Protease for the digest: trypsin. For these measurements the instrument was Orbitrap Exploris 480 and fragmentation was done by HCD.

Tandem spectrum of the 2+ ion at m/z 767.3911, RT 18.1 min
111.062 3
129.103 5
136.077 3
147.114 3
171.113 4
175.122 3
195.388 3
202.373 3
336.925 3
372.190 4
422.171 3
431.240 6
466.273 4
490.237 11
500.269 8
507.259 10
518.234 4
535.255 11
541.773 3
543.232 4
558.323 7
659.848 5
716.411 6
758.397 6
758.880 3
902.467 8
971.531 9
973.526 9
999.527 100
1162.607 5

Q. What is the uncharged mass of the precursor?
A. Result 1532.768 Da; calc: (m/z − 1.00728) × 2.

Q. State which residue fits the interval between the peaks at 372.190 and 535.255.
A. The peaks are 163.065 apart, matching tyrosine (Y) with residue mass 163.063.

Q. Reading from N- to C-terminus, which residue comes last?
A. Residue: arginine (R).

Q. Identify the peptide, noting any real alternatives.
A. LGSNYPGETALGAQR, near certain, 99%

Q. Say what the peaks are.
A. 175.12 -> y(1), 431.24 -> y(4), 716.41 -> y(7), 902.47 -> y(9), 999.53 -> y(10), 500.27 -> y(10)++, 1162.61 -> y(11), 171.11 -> b(2), 372.19 -> b(4), 535.26 -> b(5), 518.23 -> b(5)-NH3, 507.26 -> a(5), 758.40 -> parent-H2O++, 758.88 -> parent-NH3++, 422.17 -> internal GSNY, 136.08 -> Imm-Y

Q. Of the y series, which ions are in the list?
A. y1, y4, y7, y9, y10 and y11.

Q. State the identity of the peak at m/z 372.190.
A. The peak at m/z 372.190 is the ion b(4), which here means the first 4 residues (LGSN), charge 1+.

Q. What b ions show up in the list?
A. b2, b4 and b5.